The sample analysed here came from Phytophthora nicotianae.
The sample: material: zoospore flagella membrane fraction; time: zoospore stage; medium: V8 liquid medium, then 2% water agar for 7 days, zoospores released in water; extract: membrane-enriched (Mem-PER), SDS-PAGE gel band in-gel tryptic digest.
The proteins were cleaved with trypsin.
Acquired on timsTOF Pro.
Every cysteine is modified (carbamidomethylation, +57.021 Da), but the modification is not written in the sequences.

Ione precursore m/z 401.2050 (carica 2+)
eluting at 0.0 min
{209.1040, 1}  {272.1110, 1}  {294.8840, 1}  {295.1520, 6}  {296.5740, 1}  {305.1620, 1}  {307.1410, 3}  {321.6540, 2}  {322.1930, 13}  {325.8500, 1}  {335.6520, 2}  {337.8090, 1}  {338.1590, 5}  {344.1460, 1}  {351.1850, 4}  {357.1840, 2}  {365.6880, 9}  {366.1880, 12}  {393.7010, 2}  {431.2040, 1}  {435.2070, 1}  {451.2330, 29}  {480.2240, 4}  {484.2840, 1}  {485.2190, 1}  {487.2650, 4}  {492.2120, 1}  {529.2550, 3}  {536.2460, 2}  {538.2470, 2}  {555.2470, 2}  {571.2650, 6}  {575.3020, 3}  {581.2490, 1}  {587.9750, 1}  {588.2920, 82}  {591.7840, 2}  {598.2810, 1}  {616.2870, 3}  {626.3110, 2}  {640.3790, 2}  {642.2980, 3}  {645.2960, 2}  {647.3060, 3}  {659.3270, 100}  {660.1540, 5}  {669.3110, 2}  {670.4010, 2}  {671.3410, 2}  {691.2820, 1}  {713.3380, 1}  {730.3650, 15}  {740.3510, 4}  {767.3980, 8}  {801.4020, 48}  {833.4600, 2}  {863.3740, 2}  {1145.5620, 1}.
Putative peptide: AAAHEFR, 99%
Elemental formula: C35H52N12O10
Theoretical neutral mass: 800.3929 Da
Precursor error: +3.1 ppm
Matched intensity: 74%
Measured neutral mass: 800.395 Da
Ions assigned: int AH at 209.1040, y2-NH3 at 305.1620, y5-NH3²⁺ at 321.6540, y2 at 322.1930, y6²⁺ at 365.6880, y3 at 451.2330, b5 at 480.2240, int AHEF at 485.2190, y4-NH3 at 571.2650, y4 at 588.2920, y5-NH3 at 642.2980, y5 at 659.3270, y6-NH3 at 713.3380, y6 at 730.3650, precursor at 801.4020